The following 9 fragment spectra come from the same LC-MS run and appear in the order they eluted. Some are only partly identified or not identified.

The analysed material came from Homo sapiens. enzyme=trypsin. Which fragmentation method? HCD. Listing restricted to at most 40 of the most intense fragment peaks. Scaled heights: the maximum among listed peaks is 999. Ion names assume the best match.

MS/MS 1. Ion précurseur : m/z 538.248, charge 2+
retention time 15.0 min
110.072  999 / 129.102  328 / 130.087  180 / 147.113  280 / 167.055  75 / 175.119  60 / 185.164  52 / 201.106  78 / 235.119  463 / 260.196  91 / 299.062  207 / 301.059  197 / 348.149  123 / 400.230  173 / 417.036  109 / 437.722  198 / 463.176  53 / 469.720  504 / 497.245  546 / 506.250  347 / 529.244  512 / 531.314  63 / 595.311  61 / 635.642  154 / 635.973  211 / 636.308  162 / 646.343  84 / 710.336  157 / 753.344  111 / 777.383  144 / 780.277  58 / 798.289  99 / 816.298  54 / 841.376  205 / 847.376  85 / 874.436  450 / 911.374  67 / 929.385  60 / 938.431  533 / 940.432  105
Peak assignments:
  147.11 y1
  260.20 y2
  595.31 y5
  710.34 y6
  841.38 y7
  938.43 y8
  469.72 y8^2
  235.12 b2
  816.30 b7
  929.39 b8
  129.10 y1-H2O
  130.09 y1-NH3
  531.31 y5-CH4SO
  646.34 y6-CH4SO
  777.38 y7-CH4SO
  874.44 y8-CH4SO
  437.72 y8-CH4SO^2
  348.15 b3-H2O
  463.18 b4-H2O
  798.29 b7-H2O
  911.37 b8-H2O
  506.25 parent-CH4SO^2
  529.24 parent-H2O^2
  110.07 imm. H
Sequence: HPMDM(+15.99)STIK 0.99
From protein: Bromodomain-containing protein 4 (BRD4, O60885)
Position in protein: 396-404

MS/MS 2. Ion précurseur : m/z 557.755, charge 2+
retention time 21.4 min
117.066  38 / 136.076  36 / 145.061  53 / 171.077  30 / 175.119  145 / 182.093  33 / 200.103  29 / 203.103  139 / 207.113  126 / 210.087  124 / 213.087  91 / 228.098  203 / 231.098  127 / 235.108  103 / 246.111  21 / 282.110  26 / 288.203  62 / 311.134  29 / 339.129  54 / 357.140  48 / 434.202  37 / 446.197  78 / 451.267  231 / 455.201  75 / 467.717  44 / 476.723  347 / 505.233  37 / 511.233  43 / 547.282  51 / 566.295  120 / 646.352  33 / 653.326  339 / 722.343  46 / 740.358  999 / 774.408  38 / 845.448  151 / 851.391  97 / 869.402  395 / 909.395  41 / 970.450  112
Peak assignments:
  175.12 y1
  288.20 y2
  451.27 y3
  566.30 y4
  653.33 y5
  740.36 y6
  869.40 y7
  970.45 y8
  145.06 b2
  246.11 b3
  722.34 y6-H2O
  851.39 y7-H2O
  476.72 y8-H2O^2
  228.10 b3-H2O
  357.14 b4-H2O
  117.07 a2
  203.10 internal-TE-CO
  213.09 internal-TE-H2O
  231.10 internal-TE
  136.08 imm. Y
Sequence: GSTESSDYLR 0.99

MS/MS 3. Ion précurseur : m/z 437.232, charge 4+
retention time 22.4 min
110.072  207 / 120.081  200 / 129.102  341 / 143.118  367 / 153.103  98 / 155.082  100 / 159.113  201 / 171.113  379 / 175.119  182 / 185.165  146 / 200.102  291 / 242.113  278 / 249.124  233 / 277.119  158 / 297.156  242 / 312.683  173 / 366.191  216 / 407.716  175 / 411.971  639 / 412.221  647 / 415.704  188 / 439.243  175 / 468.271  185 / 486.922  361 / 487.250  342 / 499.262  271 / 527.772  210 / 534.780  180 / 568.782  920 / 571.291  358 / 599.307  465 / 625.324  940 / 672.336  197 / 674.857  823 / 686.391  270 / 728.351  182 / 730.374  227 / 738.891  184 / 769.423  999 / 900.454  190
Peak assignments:
  175.12 y1
  439.24 y7^2
  568.78 y10^2
  625.32 y11^2
  674.86 y12^2
  738.89 y13^2
  411.97 y15^4
  730.37 y13-NH3^2
  171.11 a2
  297.16 internal-PAQ
  110.07 imm. H
  412.22 y15^4 isotope
Sequence: TPAQVLSGDRQPPHSR 0.90
From protein: Protein FAM90A1 (FAM90A1, Q86YD7)
Position in protein: 352-367

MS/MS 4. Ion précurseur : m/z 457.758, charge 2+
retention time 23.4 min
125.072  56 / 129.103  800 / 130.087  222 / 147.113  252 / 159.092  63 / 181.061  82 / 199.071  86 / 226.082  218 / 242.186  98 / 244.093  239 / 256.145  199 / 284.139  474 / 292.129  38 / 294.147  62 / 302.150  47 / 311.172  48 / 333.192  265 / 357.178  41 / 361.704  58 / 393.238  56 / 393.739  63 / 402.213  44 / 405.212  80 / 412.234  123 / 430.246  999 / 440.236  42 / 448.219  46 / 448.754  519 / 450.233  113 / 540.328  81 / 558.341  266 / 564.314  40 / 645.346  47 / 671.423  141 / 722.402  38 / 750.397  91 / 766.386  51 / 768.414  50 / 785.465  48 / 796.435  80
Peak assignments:
  147.11 y1
  333.19 y2
  430.25 y3
  558.34 y4
  671.42 y5
  785.47 y6
  393.24 y6^2
  244.09 b2
  357.18 b3
  129.10 y1-H2O
  130.09 y1-NH3
  412.23 y3-H2O
  540.33 y4-H2O
  226.08 b2-H2O
  564.31 b5-H2O
  750.40 b6-H2O
  448.75 parent-H2O^2
  242.19 internal-LK
  256.15 internal-PW-CO
  284.14 internal-PW
  159.09 imm. W
Sequence: ENLKPWK 0.99

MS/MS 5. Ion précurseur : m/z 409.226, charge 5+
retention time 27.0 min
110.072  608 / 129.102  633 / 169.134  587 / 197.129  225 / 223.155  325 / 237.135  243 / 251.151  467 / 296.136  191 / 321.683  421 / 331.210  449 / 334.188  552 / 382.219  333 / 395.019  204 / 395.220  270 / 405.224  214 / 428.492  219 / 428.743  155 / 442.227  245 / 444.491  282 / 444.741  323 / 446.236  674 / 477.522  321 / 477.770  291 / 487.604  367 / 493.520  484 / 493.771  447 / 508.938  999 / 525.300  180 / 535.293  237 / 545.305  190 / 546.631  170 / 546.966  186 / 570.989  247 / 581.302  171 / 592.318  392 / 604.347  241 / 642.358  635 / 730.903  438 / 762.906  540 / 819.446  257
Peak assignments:
  331.21 y3
  446.24 y4
  545.31 y5
  642.36 y6
  321.68 y6^2
  762.91 y13^2
  508.94 y13^3
  819.45 y14^2
  546.63 y14^3
  592.32 y15^3
  395.02 y17^5
  405.22 b4
  730.90 y13-CH4SO^2
  334.19 internal-PVH
  382.22 internal-PQR
  110.07 imm. H
  395.22 y17^5 isotope
  546.97 y14^3 isotope
Sequence: APVHLPQRPEM(+15.99)KPVDVGR 0.90
From protein: Bromodomain-containing protein 4 (BRD4, O60885)
Position in protein: 1142-1159

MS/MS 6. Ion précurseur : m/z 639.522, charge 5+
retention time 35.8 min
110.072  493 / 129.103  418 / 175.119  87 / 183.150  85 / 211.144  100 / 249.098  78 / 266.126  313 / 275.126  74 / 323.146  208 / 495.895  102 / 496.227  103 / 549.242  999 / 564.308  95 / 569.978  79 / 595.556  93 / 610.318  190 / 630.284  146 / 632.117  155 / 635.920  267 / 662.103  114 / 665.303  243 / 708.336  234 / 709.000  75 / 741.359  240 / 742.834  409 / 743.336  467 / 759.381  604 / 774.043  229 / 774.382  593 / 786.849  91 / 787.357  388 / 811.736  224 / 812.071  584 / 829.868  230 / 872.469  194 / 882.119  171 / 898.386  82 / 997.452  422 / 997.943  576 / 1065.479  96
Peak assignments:
  496.23 y14^3
  787.36 y15^2
  266.13 b2
  323.15 b3
  549.24 b5
  275.13 b5^2
  759.38 b7
  872.47 b8
  569.98 b16^3
  129.10 y1-H2O
  249.10 b2-NH3
  741.36 b7-H2O
  635.92 parent-H2O^5
  110.07 imm. H
Sequence: HQGPEPLLVVKPTHSSPEGGC(+57.02)REVPQ(+0.98)AASK 0.35 or HQGPEPLLVVKPTHSSPEGGC(+57.02)REVPQAASK at M+1 0.25

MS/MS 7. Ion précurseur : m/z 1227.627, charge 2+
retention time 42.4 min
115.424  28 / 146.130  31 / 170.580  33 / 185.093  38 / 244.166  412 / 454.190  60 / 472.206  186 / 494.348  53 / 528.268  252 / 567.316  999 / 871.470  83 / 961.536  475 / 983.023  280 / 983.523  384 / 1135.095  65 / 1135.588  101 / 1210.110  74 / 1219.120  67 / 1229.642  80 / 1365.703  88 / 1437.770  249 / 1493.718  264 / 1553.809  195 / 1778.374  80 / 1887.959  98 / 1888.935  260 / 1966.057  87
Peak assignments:
  244.17 y2
  567.32 y5
  961.54 y9
  1437.77 y13
  983.02 y18^2
  1493.72 b14
  1887.96 b18
  472.21 b5-H2O
  1219.12 parent-NH3^2
  185.09 internal-PS
  528.27 internal-PTTID
  983.52 y18^2 isotope
Sequence: ADTTTPTTIDPIHEPPSLPPEPK 0.60

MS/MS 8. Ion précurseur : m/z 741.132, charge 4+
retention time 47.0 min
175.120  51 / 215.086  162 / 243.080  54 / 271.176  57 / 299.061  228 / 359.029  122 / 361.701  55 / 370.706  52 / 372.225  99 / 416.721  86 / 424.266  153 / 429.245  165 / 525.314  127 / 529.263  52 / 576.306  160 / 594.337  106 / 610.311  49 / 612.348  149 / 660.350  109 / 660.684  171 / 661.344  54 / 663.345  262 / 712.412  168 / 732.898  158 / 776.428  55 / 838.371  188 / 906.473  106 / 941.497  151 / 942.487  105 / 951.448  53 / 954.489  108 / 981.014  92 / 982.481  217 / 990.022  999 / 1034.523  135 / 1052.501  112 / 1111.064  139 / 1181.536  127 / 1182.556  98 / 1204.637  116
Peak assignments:
  372.23 y4
  429.25 y5
  576.31 y6
  663.35 y7
  776.43 y8
  1034.52 y11
  1204.64 y13
  941.50 y20^2
  990.02 y21^2
  660.35 y21^3
  424.27 b4
  525.31 b5
  612.35 b6
  981.01 y21-H2O^2
  594.34 b6-H2O
  660.68 y21^3 isotope
Sequence: RPAVTSLPC(+57.02)PPAATHSLGLGSNLSFGPGAK at M+1 0.90
From protein: Protein FAM90A12 (FAM90A12, A8MX19)
Position in protein: 262-291

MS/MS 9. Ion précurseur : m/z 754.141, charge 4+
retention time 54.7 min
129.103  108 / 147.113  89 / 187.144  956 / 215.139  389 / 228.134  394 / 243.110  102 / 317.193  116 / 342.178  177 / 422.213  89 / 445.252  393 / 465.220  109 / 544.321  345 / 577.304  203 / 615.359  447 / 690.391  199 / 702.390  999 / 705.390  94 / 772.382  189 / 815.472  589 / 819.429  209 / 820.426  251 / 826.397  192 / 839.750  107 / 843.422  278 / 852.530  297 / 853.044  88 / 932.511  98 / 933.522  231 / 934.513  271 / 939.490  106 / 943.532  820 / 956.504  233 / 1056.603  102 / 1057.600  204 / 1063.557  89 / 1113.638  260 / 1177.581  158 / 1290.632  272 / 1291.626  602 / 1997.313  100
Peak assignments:
  317.19 y3
  445.25 y4
  544.32 y5
  615.36 y6
  702.39 y7
  815.47 y8
  943.53 y9
  1113.64 y11
  228.13 b2
  342.18 b3
  772.38 b7
  843.42 b8
  956.50 b9
  826.40 b8-NH3
  243.11 internal-QN
Sequence: VQNTSLEAIVQNASSDNQGIQLSAVQAAR at M+1 0.90
From protein: Importin subunit alpha-3 (KPNA4, O00629)
Position in protein: 68-96